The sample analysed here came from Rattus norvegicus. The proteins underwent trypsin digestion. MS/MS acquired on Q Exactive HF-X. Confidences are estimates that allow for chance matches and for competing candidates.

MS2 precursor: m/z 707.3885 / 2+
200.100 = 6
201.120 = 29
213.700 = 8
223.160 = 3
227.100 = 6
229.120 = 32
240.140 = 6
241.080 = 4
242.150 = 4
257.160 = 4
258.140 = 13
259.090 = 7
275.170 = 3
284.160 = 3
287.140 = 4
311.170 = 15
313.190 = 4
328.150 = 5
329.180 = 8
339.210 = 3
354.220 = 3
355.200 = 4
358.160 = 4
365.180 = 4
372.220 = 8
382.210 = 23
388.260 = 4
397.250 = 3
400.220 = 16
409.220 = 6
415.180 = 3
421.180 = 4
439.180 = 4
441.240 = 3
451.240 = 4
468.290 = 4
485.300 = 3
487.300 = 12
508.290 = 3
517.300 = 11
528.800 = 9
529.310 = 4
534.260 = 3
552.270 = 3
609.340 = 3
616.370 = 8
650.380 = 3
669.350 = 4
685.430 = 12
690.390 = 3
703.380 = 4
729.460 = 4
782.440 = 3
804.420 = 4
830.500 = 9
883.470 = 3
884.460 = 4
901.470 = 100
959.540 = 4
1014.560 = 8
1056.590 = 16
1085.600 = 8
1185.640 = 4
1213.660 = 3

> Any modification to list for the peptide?
Nope.

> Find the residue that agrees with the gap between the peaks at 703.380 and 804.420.
Gap of 101.040 observed, consistent with residue mass 101.048 for threonine (T).

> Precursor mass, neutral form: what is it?
The neutral mass is 1412.762 Da, from (m/z − 1.00728) × 2.

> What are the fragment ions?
{"y4": 487.300, "y6": 703.380, "y7": 804.420, "y8": 901.470, "y8^2+": 451.240, "y9": 1014.560, "y10": 1085.600, "y12": 1213.660, "b2": 201.120, "b3": 258.140, "b4": 329.180, "b5": 400.220, "y8-H2O": 883.470, "y8-NH3": 884.460, "b4-H2O": 311.170, "b5-H2O": 382.210, "internal-DL": 229.120, "internal-LQ": 242.150, "internal-LQA": 313.190, "internal-PTTD": 415.180}

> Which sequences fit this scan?
SLGAAIPTTDLQAR (99%)

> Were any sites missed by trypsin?
No site was missed.

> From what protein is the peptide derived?
Flavin-containing monooxygenase 3 (Fmo3, Q9EQ76), residues 374 to 387.